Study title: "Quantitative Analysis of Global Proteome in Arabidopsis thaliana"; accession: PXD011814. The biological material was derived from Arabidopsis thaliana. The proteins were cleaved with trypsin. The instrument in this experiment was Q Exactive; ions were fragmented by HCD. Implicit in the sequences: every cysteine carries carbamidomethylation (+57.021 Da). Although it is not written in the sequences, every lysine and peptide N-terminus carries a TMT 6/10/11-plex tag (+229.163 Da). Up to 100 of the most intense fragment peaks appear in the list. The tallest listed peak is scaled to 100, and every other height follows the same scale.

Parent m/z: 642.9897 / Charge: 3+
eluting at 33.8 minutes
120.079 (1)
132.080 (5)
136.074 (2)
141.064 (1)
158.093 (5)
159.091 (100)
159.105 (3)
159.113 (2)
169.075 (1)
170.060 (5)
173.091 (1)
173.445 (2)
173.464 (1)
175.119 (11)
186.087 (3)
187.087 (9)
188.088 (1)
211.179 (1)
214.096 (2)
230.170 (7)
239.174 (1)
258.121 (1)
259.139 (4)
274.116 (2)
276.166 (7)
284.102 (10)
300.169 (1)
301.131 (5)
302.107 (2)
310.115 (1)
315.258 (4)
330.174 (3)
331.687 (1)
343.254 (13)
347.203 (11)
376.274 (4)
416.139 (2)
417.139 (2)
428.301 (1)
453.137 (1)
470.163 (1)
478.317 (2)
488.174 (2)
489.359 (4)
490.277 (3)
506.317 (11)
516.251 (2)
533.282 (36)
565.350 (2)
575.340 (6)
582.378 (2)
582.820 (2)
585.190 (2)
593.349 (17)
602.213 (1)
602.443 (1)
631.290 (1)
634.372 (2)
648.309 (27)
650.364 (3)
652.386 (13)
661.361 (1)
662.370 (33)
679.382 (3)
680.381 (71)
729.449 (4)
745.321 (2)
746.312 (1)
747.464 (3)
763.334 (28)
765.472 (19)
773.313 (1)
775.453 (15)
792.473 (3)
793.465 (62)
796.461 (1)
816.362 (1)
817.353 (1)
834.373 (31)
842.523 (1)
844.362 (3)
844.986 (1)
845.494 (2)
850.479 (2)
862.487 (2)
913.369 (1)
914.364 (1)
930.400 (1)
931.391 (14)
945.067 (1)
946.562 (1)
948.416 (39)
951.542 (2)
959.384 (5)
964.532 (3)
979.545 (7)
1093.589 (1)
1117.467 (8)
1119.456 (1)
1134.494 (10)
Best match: LYSSLWNADDWATR
How sure: more likely than not, 70%
Could also be: IYSSLWNADDWATR [less likely, 30%]
The I/L forms fit the peaks equally well.
Observed mass: 1925.947 Da
Annotation for the first candidate: 136.074 is immonium Y | 158.093 is y1-NH3 | 159.091 is immonium W | 173.091 is AT internal | 175.119 is y1 | 186.087 is NA internal | 230.170 is intact tag | 258.121 is WA internal | 259.139 is y2-NH3 | 276.166 is y2 | 300.169 is LW internal | 301.131 is WN internal | 315.258 is a1 | 330.174 is y3-NH3 | 343.254 is b1 | 347.203 is y3 | 416.139 is NADD internal | 417.139 is DDW internal | 478.317 is a2 | 488.174 is ADDW internal | 506.317 is b2 | 516.251 is y4-NH3 | 533.282 is y4 | 565.350 is a3 | 575.340 is b3-H2O | 593.349 is b3 | 648.309 is y5 | 652.386 is a4 | 662.370 is b4-H2O | 680.381 is b4 | 745.321 is y6-H2O | 746.312 is y6-NH3 | 763.334 is y6 | 765.472 is a5 | 775.453 is b5-H2O | 793.465 is b5 | 816.362 is y7-H2O | 817.353 is y7-NH3 | 834.373 is y7 | 930.400 is y8-H2O | 931.391 is y8-NH3 | 948.416 is y8 | 951.542 is a6 | 979.545 is b6 | 1093.589 is b7 | 1117.467 is y9-NH3 | 1134.494 is y9